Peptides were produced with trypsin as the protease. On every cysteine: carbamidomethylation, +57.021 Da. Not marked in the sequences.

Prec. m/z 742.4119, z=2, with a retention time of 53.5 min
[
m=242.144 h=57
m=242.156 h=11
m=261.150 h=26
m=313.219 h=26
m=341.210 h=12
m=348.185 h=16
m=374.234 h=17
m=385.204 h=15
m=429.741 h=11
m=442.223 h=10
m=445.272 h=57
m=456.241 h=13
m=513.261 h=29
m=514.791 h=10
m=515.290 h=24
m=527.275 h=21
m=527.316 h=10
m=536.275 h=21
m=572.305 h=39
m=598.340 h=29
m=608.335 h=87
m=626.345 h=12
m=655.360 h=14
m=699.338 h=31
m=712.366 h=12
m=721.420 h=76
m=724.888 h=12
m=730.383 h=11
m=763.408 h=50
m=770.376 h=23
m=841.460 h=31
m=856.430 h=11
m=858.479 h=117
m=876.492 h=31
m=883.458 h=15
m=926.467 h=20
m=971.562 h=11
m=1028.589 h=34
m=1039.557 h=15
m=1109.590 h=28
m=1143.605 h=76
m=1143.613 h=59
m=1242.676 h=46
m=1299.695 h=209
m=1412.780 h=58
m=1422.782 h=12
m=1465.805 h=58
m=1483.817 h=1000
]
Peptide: ALGVDGIHLYALNK, confident
Modifications: none
Elemental formula: C68H110N18O19
Calculated mass: 1482.8195 Da
Precursor mass error: -6.9 ppm
Intensity explained: 82%
Bonds covered: 12 of 13
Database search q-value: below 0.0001
Observed mass: 1482.809 Da
Order not fixed by the main ion series: N13-K14
Fragment matches:
b3	242.144
y2	261.150
a4	313.219
b4	341.210
y3	374.234
LGVD internal	385.204
y7++	429.741
y4	445.272
b5	456.241
b6	513.261
y9++	514.791
y10++	572.305
y5	608.335
b7	626.345
y6	721.420
b8	763.408
y7-NH3	841.460
y7	858.479
b9	876.492
y8	971.562
y9	1028.589
b10	1039.557
y10	1143.613
y11	1242.676
y12	1299.695
y13	1412.780
parent	1483.817